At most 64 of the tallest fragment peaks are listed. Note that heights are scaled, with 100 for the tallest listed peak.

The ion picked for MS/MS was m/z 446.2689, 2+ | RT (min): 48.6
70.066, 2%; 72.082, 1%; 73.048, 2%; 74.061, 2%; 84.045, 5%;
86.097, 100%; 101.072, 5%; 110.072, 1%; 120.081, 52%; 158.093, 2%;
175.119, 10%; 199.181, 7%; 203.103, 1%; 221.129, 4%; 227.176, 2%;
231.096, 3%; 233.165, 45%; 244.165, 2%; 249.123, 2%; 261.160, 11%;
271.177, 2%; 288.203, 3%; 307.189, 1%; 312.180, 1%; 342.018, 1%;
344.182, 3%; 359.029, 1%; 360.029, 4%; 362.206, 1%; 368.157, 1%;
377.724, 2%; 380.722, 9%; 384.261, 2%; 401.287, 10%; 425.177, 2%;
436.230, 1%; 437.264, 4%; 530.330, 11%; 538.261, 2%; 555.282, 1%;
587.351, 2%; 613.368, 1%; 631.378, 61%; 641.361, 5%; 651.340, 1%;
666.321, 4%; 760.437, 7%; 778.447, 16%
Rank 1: LFTELLR
Certainty: near certain
Next best: none found
Mods: none
Molecular formula: C42H70N10O11
Precursor mass error: +0.8 ppm
Intensity explained: 90%
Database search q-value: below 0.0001
Taxon: Photorhabdus laumondii
Measured neutral mass: 890.523 Da
Explained peaks: T immonium 74.061 | E-H2O immonium 84.045 | L/I immonium 86.097 | F immonium 120.081 | y1-NH3 158.093 | y1 175.119 | internal LL-CO 199.181 | internal TE-CO 203.103 | internal FT-CO 221.129 | internal LL 227.176 | internal TE 231.096 | a2 233.165 | internal FT 249.123 | b2 261.160 | y2-NH3 271.177 | y2 288.203 | y5-H2O++ 307.189 | internal TEL 344.182 | b3 362.206 | y6-H2O++ 380.722 | y3-NH3 384.261 | y3 401.287 | precursor-H2O++ 437.264 | y4 530.330 | y5-H2O 613.368 | y5 631.378 | y6-H2O 760.437 | y6 778.447

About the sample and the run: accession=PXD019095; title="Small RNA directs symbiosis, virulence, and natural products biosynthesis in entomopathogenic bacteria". Species: Photorhabdus laumondii. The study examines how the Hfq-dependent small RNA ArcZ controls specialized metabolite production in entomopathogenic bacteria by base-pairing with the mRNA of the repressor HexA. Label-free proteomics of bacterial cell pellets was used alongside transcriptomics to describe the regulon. Cell pellets lysed in deoxycholate buffer, reduced with TCEP, alkylated with chloroacetamide, trypsin digested, desalted on C18 spin columns; nanoLC C18 30 min gradient on Q Exactive Plus, label-free quantification. Peptides were generated by digestion with trypsin.